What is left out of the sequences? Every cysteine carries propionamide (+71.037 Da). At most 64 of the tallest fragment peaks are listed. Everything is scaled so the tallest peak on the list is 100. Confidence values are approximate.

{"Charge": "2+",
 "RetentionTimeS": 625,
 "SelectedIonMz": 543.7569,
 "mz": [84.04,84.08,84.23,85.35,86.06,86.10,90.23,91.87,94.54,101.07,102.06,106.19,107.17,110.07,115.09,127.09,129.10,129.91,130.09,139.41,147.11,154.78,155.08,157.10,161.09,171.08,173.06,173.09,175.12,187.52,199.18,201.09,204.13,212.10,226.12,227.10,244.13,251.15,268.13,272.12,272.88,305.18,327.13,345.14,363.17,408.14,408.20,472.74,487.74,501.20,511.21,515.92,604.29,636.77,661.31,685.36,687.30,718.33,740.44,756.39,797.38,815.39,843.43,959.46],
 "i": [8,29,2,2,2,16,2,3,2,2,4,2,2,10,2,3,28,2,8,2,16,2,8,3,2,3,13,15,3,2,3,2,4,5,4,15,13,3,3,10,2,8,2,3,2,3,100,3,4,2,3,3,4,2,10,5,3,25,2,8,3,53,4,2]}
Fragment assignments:
- y1, 147.11
- y2, 204.13
- y3, 305.18
- y6, 604.29
- y7, 661.31
- y8, 718.33
- y9, 815.39
- y9^2+, 408.20
- b2, 173.06
- b3, 272.12
- y1-18, 129.10
- y1-17, 130.09
- y9-18, 797.38
- a3, 244.13
- internal PG-28, 127.09
- internal PG, 155.08
- internal GV, 157.10
- internal GP[Oxidation], 171.08
- internal PGG, 212.10
- internal GETG, 345.14
- internal PGGP[Oxidation]GE, 511.21
- imm E-18, 84.04
- imm K-17, 84.08
- imm E, 102.06
Peptide: DGVPGGP[Oxidation]GETGK [moderate, 70%]

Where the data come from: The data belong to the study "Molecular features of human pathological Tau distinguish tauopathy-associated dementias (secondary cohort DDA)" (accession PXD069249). Species of origin: Homo sapiens. Experimental condition: material: brain tissue, Brodmann area 39; extract: sarkosyl-insoluble fraction; clinical group: progressive supranuclear palsy. For digestion, trypsin was used. How were the spectra acquired? On Q Exactive HF, using HCD.